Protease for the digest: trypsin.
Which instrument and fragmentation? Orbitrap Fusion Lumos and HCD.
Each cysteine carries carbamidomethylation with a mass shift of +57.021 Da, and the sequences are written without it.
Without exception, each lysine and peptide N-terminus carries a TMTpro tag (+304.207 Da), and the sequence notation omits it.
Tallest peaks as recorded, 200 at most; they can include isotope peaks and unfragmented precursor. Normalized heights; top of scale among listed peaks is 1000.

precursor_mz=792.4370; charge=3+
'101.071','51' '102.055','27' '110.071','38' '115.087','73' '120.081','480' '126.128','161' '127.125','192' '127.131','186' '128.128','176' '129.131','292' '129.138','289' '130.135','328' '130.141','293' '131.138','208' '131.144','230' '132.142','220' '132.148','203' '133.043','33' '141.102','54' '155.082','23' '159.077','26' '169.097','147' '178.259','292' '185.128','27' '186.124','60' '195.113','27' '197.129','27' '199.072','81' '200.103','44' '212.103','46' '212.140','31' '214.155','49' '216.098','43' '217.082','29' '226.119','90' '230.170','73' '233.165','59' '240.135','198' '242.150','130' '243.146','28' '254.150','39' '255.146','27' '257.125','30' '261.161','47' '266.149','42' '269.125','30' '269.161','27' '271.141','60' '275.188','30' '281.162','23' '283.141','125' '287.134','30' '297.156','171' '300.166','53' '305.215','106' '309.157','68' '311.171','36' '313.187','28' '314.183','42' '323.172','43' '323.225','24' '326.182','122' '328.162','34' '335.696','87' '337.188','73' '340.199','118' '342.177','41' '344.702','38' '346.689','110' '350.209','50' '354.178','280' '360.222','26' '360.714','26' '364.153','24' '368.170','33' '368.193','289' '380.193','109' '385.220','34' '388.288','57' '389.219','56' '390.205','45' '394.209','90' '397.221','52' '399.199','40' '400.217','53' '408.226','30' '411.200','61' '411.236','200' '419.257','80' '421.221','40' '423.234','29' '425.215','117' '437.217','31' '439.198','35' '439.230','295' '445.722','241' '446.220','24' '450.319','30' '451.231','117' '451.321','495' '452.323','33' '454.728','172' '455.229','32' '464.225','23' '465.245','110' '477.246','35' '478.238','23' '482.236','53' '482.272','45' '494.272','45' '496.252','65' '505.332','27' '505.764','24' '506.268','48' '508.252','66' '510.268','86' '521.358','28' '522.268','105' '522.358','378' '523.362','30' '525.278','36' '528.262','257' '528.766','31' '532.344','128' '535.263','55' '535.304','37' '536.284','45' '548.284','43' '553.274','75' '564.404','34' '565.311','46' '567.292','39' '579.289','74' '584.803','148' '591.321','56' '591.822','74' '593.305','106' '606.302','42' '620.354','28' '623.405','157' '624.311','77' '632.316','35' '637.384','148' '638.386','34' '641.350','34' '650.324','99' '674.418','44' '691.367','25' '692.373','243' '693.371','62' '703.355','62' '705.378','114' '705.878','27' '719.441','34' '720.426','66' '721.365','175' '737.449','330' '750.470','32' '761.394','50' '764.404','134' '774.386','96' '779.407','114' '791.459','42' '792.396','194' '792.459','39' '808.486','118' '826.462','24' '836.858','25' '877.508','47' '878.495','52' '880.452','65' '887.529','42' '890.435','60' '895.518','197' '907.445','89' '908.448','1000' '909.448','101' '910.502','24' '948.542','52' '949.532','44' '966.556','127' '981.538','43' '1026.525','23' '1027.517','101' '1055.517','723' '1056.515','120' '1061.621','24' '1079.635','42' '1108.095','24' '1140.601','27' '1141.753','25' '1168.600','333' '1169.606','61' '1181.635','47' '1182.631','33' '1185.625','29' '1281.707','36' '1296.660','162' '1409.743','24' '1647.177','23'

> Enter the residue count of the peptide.
A total of 16 residues.

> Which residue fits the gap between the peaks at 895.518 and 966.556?
The gap equals 71.038 and corresponds to alanine (A), which has a residue mass of 71.037.

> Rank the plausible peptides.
{"NLCSEFLQLASANTAK": "very high"}

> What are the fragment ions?
451.321 y1 +K | 522.358 y2 +A | 623.405 y3 +T | 737.449 y4 +N | 808.486 y5 +A | 895.518 y6 +S | 966.556 y7 +A | 1079.635 y8 +L | 419.257 b1 +N | 532.344 b2 +L | 692.373 b3 +C | 779.407 b4 +S | 908.448 b5 +E | 1055.517 b6 +F | 1168.600 b7 +L | 1296.660 b8 +Q | 1409.743 b9 +L | 505.332 y2-NH3 | 719.441 y4-H2O | 720.426 y4-NH3 | 360.222 y4-H2O²⁺ | 360.714 y4-NH3²⁺ | 877.508 y6-H2O | 878.495 y6-NH3 | 948.542 y7-H2O | 949.532 y7-NH3 | 1061.621 y8-H2O | 761.394 b4-H2O | 890.435 b5-H2O | 880.452 a5 | 1027.517 a6 | 1140.601 a7 | 159.077 internal AS | 185.128 internal LA | 199.072 internal SE-H2O | 214.155 internal LQ-CO | 216.098 internal NT | 217.082 internal SE | 233.165 internal FL-CO | 242.150 internal LQ | 261.161 internal FL | 269.125 internal ANT-H2O | 287.134 internal ANT | 313.187 internal QLA | 364.153 internal SEF | 389.219 internal FLQ | 390.205 internal EFL | 400.217 internal QLAS | 101.071 Q immonium | 102.055 E immonium | 120.081 F immonium | 133.043 C(cam) immonium | 305.215 tag ion | 126.128 reporter ion | 127.125 reporter ion | 127.131 reporter ion | 128.128 reporter ion | 129.131 reporter ion | 129.138 reporter ion | 130.135 reporter ion | 130.141 reporter ion | 131.138 reporter ion | 131.144 reporter ion | 132.142 reporter ion | 132.148 reporter ion | 452.323 y1 iso1 | 523.362 y2 iso1 | 693.371 b3 iso1 | 909.448 b5 iso1 | 1056.515 b6 iso1 | 1169.606 b7 iso1